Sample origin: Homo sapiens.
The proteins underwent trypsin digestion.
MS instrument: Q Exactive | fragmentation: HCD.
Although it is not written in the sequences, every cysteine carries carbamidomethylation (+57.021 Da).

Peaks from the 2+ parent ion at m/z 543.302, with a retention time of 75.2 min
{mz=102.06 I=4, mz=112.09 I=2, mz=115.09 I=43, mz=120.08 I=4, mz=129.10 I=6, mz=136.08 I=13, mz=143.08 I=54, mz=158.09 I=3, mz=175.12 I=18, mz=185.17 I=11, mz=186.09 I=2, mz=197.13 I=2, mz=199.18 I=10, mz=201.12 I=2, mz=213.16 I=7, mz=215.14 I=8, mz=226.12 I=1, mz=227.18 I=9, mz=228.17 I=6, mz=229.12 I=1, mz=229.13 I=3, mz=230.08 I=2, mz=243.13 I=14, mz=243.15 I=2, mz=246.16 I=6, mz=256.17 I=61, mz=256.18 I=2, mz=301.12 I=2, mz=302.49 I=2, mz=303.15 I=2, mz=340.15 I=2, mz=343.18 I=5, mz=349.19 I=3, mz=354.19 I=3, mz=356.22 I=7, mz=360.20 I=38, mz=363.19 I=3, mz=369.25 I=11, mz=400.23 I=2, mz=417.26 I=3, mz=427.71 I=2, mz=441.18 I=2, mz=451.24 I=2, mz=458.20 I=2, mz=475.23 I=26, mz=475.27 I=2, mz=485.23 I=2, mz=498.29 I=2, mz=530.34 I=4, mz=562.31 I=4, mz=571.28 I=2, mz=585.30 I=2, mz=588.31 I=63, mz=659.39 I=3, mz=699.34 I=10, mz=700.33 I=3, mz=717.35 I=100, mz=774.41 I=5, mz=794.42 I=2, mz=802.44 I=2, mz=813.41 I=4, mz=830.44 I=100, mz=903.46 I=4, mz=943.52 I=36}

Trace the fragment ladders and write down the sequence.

Precursor at m/z 543.302 and 2+, hence neutral mass 1084.589 Da.

y ladder as read from the C-terminus, with water plus a proton (19.018) as the base:
y1 175.12: +156.10 = R
y2 246.16: +71.04 = A
y3 360.20: +114.04 = N
y4 475.23: +115.03 = D
y5 588.31: +113.08 = L/I
y6 717.35: +129.04 = E
y7 830.44: +113.09 = L/I
y8 943.52: +113.08 = L/I
Mass difference, last y ion to MH+: 142.08 = maybe A + A

b ions, from the N-terminus, starting at a proton (1.007):
b? 143.08: +142.07 = maybe A + A
b? 256.17: +113.09 = L/I
b? 369.25: +113.08 = L/I
b? 498.29: +129.04 = E

That gives (142.07 Da)LLELDNAR; these steps do not settle the rest. Each L may be isoleucine.

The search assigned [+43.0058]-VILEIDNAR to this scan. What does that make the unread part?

142.07: [+43.0058]-V, 142.074 by calculation
Peptide mass: 1084.588 Da (calculated).

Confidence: 90%
Explained peaks: 102.06 [Imm-E]; 112.09 [Imm-R-NH3]; 115.09 [a1]; 143.08 [b1]; 158.09 [y1-NH3]; 175.12 [y1]; 186.09 [internal-NA]; 199.18 [internal-IL-CO]; 201.12 [internal-ID-CO]; 215.14 [internal-LE-CO]; 227.18 [internal-IL]; 228.17 [a2]; 229.12 [internal-ID]; 229.13 [y2-NH3]; 230.08 [internal-DN]; 243.13 [internal-LE]; 246.16 [y2]; 256.17 [b2]; 301.12 [internal-DNA]; 343.18 [y3-NH3]; 356.22 [internal-ILE]; 360.20 [y3]; 369.25 [b3]; 458.20 [y4-NH3]; 475.23 [y4]; 498.29 [b4]; 571.28 [y5-NH3]; 588.31 [y5]; 699.34 [y6-H2O]; 700.33 [y6-NH3]; 717.35 [y6]; 813.41 [y7-NH3]; 830.44 [y7]; 943.52 [y8]